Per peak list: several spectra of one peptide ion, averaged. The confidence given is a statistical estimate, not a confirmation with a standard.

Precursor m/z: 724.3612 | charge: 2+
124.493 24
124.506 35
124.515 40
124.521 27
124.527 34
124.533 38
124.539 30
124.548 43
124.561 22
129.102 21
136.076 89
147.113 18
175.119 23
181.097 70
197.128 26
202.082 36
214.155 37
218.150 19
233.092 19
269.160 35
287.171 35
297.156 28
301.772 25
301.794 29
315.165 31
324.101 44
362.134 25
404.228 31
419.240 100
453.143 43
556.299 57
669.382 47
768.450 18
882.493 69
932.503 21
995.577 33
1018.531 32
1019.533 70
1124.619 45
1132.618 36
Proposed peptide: YC[+57.0215]EINVLHPFR
Est. probability: 99%
Alternatives: none
Modifications: carbamidomethylation on C2
Molecular formula: C66H98N18O17S
Source protein: Probable protein adenylyltransferase Fic (fic, P20605)
Species: Escherichia coli
Stretches of unproven order: Y1-C2, P9-F10
Assigned peaks: {"419.240": "y3", "136.076": "imm(Y)", "882.493": "y7", "556.299": "y4", "669.382": "y5", "1124.619": "y9", "324.101": "b2", "453.143": "b3", "995.577": "y8", "175.119": "y1", "768.450": "y6"}

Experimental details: The sample was obtained from Escherichia coli. How were the ions fragmented? By HCD.